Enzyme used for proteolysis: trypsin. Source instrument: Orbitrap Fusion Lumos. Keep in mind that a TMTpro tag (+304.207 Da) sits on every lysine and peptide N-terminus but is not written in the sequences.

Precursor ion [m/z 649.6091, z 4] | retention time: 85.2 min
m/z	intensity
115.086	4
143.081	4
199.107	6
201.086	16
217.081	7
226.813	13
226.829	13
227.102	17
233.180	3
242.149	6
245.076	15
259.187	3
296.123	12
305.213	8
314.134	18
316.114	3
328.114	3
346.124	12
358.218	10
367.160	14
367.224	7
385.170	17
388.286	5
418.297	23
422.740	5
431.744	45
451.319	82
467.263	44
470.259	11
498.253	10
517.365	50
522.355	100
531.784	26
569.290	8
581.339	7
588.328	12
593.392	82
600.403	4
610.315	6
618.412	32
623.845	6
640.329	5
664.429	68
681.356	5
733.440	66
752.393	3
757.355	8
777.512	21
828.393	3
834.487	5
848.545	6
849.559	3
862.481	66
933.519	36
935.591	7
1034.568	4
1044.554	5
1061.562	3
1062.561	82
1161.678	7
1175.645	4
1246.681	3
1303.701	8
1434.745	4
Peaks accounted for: internal-AA-CO (115.086); internal-AA (143.081); internal-PE-CO (199.107); internal-EA (201.086); internal-TD (217.081); internal-PE (227.102); internal-LAG (242.149); internal-DE (245.076); internal-PES-H2O (296.123); intact tag (305.213); internal-PES (314.134); internal-DEA (316.114); internal-TDE-H2O (328.114); internal-TDE (346.124); internal-PESA (385.170); b1 (418.297); y1 (451.319); internal-PESAL (498.253); b2 (517.365); y2 (522.355); internal-PESALA (569.290); y9++ (581.339); y3 (593.392); b3-H2O (600.403); b3 (618.412); y4 (664.429); b4 (733.440); y5 (777.512); a5 (834.487); y6 (848.545); b5 (862.481); b6 (933.519); a7 (1034.568); b7-H2O (1044.554); b7 (1062.561); y9 (1161.678); b8 (1175.645); b9 (1246.681); b10 (1303.701); b11 (1434.745)
Proposed peptides:
1) LVTDEAELAGMPESALAAAK 99%
Calculated mass: 2594.4122 Da; Share of listed intensity explained: 78%; Bonds covered: 17 of 19; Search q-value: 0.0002; Stretches of unproven order: P12-S14